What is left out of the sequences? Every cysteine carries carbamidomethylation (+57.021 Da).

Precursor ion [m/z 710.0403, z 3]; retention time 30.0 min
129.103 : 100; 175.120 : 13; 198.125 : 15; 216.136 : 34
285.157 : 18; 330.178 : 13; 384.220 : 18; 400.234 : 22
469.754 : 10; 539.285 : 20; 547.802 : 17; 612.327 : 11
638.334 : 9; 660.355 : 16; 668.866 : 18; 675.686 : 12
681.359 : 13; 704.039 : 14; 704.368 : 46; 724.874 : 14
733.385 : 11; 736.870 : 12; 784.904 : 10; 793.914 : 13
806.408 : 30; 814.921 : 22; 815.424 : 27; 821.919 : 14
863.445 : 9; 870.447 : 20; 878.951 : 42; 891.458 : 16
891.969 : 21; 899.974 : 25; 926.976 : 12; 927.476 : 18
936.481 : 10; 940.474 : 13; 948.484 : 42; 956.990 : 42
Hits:
- SKNGLYEIENGRPRNPAGR (confident)
Matched intensity: 63% | Protein: ADP-ribose pyrophosphatase, mitochondrial (NUDT9, Q9BW91)
Fragment assignments: 175.120 -> y1; 198.125 -> b2-H2O; 216.136 -> b2; 285.157 -> internal NGL; 330.178 -> b3; 384.220 -> y7^2; 400.234 -> y4; 539.285 -> y10-NH3^2; 547.802 -> y10^2; 612.327 -> y11^2; 638.334 -> y17^3; 660.355 -> y12-NH3^2; 668.866 -> y12^2; 704.039 -> prec-H2O^3; 704.368 -> prec-NH3^3; 724.874 -> y13-NH3^2; 733.385 -> y13^2; 806.408 -> y14-NH3^2; 814.921 -> y14^2; 815.424 -> y14^2 M+1; 891.458 -> y16-NH3^2; 899.974 -> y16^2; 940.474 -> b17-NH3^2; 948.484 -> y17-NH3^2; 956.990 -> y17^2

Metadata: The sample originates from Homo sapiens. Enzyme used for proteolysis: trypsin. Ion dissociation was performed by HCD.